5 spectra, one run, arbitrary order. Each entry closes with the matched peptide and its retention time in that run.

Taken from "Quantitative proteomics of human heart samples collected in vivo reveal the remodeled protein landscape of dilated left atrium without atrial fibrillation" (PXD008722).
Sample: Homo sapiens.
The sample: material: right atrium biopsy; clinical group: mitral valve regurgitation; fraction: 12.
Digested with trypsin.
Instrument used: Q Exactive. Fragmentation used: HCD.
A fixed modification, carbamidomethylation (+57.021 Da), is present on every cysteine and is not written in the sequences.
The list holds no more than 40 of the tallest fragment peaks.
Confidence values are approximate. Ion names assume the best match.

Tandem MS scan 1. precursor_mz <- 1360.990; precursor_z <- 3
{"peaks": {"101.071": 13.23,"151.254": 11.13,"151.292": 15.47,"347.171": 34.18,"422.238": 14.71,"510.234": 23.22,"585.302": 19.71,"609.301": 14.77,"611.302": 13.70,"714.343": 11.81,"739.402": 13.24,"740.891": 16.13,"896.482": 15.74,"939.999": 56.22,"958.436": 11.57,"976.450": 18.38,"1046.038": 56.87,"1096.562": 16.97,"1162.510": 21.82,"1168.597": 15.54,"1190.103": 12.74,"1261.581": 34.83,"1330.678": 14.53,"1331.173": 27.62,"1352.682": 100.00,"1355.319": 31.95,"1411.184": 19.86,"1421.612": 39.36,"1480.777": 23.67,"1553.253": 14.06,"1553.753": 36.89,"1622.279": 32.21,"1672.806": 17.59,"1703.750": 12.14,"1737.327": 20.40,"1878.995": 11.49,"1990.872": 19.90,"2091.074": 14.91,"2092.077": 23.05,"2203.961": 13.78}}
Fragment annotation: 422.238 = y3 | 585.302 = y4 | 714.343 = y5 | 1168.597 = y10 | 1352.682 = y12 | 1480.777 = y13 | 740.891 = y13^2 | 896.482 = y16^2 | 1878.995 = y17 | 939.999 = y17^2 | 2091.074 = y19 | 1046.038 = y19^2 | 1096.562 = y20^2 | 1330.678 = y24^2 | 1553.253 = y28^2 | 347.171 = b3 | 510.234 = b4 | 609.301 = b5 | 976.450 = b8 | 1162.510 = b10 | 1261.581 = b11 | 1421.612 = b12 | 1703.750 = b15 | 1990.872 = b17 | 958.436 = b8-H2O | 1355.319 = prec-NH3^3 | 611.302 = internal PDSPTI | 101.071 = immonium Q | 1331.173 = y24^2+i | 1553.753 = y28^2+i | 2092.077 = y19+i
First choice: AFQYVETHGEVCPANWTPDSPTIKPSPAASKEYFQK
ID confidence: 99%
Also possible: none close
RT (min): 46.3

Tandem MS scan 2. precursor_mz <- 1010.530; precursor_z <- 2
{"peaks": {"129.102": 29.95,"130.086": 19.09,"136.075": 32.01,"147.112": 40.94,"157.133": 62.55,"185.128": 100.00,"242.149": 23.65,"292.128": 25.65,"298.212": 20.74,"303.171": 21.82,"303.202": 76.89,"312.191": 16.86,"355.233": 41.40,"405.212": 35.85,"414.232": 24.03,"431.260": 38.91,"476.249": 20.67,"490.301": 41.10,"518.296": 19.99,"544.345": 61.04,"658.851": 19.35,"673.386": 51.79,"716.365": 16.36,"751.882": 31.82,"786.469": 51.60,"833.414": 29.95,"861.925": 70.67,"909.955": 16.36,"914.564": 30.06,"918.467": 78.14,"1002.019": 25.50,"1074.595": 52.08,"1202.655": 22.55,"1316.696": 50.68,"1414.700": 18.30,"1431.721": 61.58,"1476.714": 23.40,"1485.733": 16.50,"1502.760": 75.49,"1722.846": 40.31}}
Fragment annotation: 147.112 = y1 | 303.202 = y3 | 431.260 = y4 | 544.345 = y5 | 673.386 = y6 | 786.469 = y7 | 914.564 = y8 | 1074.595 = y9 | 1202.655 = y10 | 1316.696 = y11 | 658.851 = y11^2 | 1431.721 = y12 | 716.365 = y12^2 | 1502.760 = y13 | 751.882 = y13^2 | 833.414 = y14^2 | 1722.846 = y15 | 861.925 = y15^2 | 918.467 = y16^2 | 185.128 = b2 | 298.212 = b3 | 355.233 = b4 | 518.296 = b5 | 1476.714 = b13 | 129.102 = y1-H2O | 130.086 = y1-NH3 | 414.232 = y4-NH3 | 1414.700 = y12-NH3 | 1485.733 = y13-NH3 | 909.955 = y16-NH3^2 | 157.133 = a2 | 490.301 = a5 | 1002.019 = prec-NH3^2 | 242.149 = internal LQ | 292.128 = internal GYA | 405.212 = internal LGYA | 136.075 = immonium Y
First choice: ALLGYADNQCKLELQGVK
ID confidence: 99%
Also possible: none close
RT (min): 43.1

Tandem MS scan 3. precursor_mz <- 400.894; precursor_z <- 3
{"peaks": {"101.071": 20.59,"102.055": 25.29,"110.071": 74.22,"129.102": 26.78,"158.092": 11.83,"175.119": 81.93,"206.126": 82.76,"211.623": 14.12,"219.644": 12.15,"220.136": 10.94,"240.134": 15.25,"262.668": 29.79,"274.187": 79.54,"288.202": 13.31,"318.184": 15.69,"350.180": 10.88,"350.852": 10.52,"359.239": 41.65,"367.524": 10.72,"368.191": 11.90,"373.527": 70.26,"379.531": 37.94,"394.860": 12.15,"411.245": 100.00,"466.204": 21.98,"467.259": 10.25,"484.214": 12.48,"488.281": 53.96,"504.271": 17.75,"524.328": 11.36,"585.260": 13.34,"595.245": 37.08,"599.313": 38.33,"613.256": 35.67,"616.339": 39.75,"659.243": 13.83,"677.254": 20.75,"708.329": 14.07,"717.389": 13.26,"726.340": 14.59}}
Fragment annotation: 175.119 = y1 | 288.202 = y2 | 359.239 = y3 | 488.281 = y4 | 616.339 = y5 | 717.389 = y6 | 158.092 = y1-NH3 | 599.313 = y5-NH3 | 240.134 = b2-NH3 | 368.191 = b3-NH3 | 467.259 = b4-NH3 | 101.071 = a1 | 102.055 = immonium E
First choice: QKQVTQEAIR
ID confidence: 99%
Also possible: none close
RT (min): 10.5

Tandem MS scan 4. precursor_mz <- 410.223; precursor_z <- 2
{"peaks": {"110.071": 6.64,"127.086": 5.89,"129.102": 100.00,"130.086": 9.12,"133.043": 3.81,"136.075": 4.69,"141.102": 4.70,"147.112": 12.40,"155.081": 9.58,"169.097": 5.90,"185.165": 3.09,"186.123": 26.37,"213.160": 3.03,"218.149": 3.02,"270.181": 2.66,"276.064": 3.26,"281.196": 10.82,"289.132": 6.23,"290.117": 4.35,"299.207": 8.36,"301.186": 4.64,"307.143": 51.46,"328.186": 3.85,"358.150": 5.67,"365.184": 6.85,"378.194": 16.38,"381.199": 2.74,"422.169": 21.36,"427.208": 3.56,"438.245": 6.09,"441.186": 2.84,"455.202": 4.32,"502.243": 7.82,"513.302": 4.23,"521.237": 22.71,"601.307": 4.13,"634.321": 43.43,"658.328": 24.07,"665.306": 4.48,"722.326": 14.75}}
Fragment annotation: 147.112 = y1 | 307.143 = y2 | 422.169 = y3 | 521.237 = y4 | 634.321 = y5 | 186.123 = b2 | 299.207 = b3 | 513.302 = b5 | 129.102 = y1-H2O | 130.086 = y1-NH3 | 289.132 = y2-H2O | 290.117 = y2-NH3 | 169.097 = b2-NH3 | 281.196 = b3-H2O | 185.165 = internal LV-CO | 213.160 = internal LV | 276.064 = internal DC | 328.186 = internal LVD | 133.043 = immonium C(cam)
First choice: GKLVDCK
ID confidence: 99%
Also possible: none close
RT (min): 6.2

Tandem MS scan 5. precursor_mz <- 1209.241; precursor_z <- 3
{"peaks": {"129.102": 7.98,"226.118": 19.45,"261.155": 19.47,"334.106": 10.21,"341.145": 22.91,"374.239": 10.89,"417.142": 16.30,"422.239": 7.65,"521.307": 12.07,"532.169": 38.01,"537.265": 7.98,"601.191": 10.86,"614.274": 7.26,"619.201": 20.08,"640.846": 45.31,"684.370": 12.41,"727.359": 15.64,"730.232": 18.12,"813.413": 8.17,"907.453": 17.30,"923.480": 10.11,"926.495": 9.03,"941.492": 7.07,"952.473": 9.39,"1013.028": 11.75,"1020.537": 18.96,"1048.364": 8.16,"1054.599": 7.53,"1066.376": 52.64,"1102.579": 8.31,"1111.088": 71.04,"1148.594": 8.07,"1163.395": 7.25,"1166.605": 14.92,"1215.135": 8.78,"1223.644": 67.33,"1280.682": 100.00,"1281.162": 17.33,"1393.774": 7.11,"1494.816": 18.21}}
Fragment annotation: 261.155 = y2 | 374.239 = y3 | 521.307 = y4 | 684.370 = y5 | 813.413 = y6 | 926.495 = y7 | 1054.599 = y8 | 1280.682 = y10 | 640.846 = y10^2 | 1393.774 = y11 | 1494.816 = y12 | 1013.028 = y17^2 | 1111.088 = y19^2 | 1223.644 = y21^2 | 417.142 = b4 | 532.169 = b5 | 619.201 = b6 | 1066.376 = b10 | 129.102 = y1-H2O | 1166.605 = y9-NH3 | 1102.579 = y19-NH3^2 | 1215.135 = y21-NH3^2 | 601.191 = b6-H2O | 730.232 = b7-H2O | 1048.364 = b10-H2O | 1163.395 = b11-NH3 | 226.118 = internal PQ | 334.106 = internal SMD | 422.239 = internal PQPV | 537.265 = internal PQPVD | 614.274 = internal PVDTSN
First choice: [-17.0265]-QSSMDSEGNFNPQPVDTSNITIPEKLEYFINK
ID confidence: 99%
Also possible: none close
RT (min): 56.2